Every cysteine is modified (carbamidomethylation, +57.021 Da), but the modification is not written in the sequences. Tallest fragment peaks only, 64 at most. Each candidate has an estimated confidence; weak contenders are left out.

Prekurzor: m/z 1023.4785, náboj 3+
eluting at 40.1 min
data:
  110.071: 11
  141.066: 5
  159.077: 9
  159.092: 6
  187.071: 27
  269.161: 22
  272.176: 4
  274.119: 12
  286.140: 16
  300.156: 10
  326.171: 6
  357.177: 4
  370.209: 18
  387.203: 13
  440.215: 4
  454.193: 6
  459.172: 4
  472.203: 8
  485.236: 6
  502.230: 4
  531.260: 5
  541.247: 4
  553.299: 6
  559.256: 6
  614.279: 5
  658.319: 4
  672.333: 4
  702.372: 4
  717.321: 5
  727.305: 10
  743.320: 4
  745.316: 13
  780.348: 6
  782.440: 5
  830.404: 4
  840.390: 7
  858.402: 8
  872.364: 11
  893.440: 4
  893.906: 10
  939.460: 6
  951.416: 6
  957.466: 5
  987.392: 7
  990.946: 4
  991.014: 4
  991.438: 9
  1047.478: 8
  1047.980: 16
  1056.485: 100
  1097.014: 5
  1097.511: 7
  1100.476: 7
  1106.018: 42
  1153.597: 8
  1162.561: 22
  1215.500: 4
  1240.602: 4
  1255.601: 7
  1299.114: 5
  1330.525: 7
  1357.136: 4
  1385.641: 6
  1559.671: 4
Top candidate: GELGDSWIVPLDNLTKDDLDEEEDTHL [0.99]
Formula: C132H202N32O52
Error: -0.3 ppm
Intensity explained: 85%
Cleavages seen: 21 of 26
Protein: Podocalyxin (PODXL, O00592)
Order not fixed by the main ion series: G1-E2, P10-L11, N13-L14, T15-K16, H26-L27
Assigned peaks: y2 = 269.161; y3 = 370.209; y4 = 485.236; y5 = 614.279; y6 = 743.320; y7 = 872.364; y8 = 987.392; y9 = 1100.476; y10 = 1215.500; y11 = 1330.525; y13 = 1559.671; y15^2 = 893.906; y16^2 = 951.416; y18^2 = 1056.485; y19^2 = 1106.018; y20^2 = 1162.561; y21^2 = 1255.601; y22^2 = 1299.114; b2 = 187.071; b3 = 300.156; b4 = 357.177; b5 = 472.203; b7 = 745.316; b8 = 858.402; b9 = 957.466; y18-18^2 = 1047.478; y18-17^2 = 1047.980; y19-18^2 = 1097.014; y19-17^2 = 1097.511; b5-18 = 454.193; b7-18 = 727.305; b8-18 = 840.390; b9-18 = 939.460; a2 = 159.077; a7 = 717.321; a8 = 830.404; internal SW = 274.119; internal LGD = 286.140; internal PLD = 326.171; internal SWI = 387.203; internal PLDN = 440.215; internal DDLD = 459.172; internal DSWI = 502.230; internal PLDNL = 553.299; imm(H) = 110.071; imm(W) = 159.092

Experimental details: Species of origin: Homo sapiens. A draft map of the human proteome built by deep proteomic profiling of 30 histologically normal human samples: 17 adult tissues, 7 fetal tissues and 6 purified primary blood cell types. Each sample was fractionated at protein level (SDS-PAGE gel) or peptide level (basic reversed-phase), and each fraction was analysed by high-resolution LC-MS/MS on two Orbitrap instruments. The sample: clinical group: histologically normal; time: fetal; material: ovary; extract: basic reversed-phase peptide fractionation; method: basic reversed-phase fractionation, LTQ Orbitrap Velos; fraction: 26. The experiment used HCD for fragmentation.